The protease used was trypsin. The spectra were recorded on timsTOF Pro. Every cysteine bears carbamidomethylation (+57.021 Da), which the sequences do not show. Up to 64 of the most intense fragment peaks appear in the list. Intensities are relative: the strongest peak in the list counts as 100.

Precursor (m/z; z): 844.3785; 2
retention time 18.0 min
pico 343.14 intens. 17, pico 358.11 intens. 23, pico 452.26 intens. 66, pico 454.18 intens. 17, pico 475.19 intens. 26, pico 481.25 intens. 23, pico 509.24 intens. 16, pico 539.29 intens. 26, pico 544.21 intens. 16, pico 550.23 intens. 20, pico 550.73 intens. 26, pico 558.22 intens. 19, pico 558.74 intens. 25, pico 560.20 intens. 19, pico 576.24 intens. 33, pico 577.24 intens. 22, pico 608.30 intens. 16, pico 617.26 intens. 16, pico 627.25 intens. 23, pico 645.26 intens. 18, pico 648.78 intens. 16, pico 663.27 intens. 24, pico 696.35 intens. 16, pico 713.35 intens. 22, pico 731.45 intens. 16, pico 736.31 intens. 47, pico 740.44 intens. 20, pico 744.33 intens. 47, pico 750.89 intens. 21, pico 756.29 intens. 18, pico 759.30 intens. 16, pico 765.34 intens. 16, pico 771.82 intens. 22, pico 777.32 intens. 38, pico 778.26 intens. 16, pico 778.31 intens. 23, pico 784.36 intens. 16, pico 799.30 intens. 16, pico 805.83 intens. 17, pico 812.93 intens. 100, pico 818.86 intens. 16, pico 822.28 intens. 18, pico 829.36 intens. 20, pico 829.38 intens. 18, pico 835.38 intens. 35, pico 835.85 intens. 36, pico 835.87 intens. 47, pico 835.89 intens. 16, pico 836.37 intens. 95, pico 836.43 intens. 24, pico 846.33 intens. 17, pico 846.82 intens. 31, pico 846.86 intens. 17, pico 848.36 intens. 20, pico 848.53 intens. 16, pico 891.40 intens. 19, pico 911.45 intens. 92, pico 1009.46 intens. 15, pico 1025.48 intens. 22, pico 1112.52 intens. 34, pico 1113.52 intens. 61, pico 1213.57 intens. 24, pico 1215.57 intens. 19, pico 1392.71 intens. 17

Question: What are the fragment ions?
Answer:
y4 452.26
y5 539.29
y7 713.35
y9 911.45
y10 1025.48
y11 1112.52
y12 1213.57
y14 2+ 744.33
b4 475.19
b5 576.24
b6 663.27
b7 777.32
y6-H2O 608.30
b3-H2O 343.14
b5-H2O 558.22
b6-H2O 645.26
b7-H2O 759.30
precursor-H2O 2+ 835.38
precursor-NH3 2+ 835.87

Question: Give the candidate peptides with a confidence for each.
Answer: SLCNTSNPTSSSPAHK
Reliability: almost certain

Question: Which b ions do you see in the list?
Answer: b4, b5, b6 and b7.

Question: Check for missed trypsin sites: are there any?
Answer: None were missed.